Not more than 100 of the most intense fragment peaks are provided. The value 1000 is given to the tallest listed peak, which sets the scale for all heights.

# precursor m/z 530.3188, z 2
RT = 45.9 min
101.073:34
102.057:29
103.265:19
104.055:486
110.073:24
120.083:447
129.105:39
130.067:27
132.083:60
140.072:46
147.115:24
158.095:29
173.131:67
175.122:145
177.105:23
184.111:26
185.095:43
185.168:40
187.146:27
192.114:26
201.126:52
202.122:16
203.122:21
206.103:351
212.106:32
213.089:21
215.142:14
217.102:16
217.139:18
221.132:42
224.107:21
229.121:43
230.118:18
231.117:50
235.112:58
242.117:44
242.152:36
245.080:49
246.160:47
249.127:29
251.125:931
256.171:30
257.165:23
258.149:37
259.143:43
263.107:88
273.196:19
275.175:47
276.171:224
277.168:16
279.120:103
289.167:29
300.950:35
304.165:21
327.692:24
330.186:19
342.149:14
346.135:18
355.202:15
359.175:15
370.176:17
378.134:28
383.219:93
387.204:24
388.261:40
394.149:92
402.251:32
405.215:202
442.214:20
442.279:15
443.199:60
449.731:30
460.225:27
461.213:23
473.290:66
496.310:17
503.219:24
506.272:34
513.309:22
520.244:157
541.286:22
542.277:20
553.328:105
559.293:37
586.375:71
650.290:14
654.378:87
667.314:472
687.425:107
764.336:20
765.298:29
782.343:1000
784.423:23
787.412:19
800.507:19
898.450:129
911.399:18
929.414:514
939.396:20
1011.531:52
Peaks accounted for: 175.122 (y1), 289.167 (y3), 402.251 (y4), 473.290 (y5), 586.375 (y6), 687.425 (y7), 800.507 (y8), 158.095 (y1-NH3), 442.279 (y9-H2O 2+), 242.117 (b3-H2O), 355.202 (b4-H2O)
Best hit: GTTLTIAIGGR
P(correct): 0.90
Could also be: -
Mods: none | Chemical formula: C45H82N14O15 | Calculated monoisotopic mass: 1058.6084 Da | Protein match: Fe-S cluster assembly protein SufB (sufB, A0A1D2KL64) | Protein's organism: Brochothrix thermosphacta | Residues the ladder does not order: G1-T3
Another precursor seems to contribute: MFDFDETR, 2+, precursor 530.73. Ions: 276.171 (y2), 279.120 (b2), 394.149 (b3), 405.215 (y3), 520.244 (y4), 667.314 (y5), 782.343 (y6), 929.414 (y7)

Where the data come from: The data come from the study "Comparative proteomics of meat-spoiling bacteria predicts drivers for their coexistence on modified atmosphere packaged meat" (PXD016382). Experimental condition: material: bacterial cells; medium: meat simulation medium; time: exponential growth phase. The digest was prepared with trypsin. The fragmentation method was HCD, and the measurements were made on Q Exactive HF-X.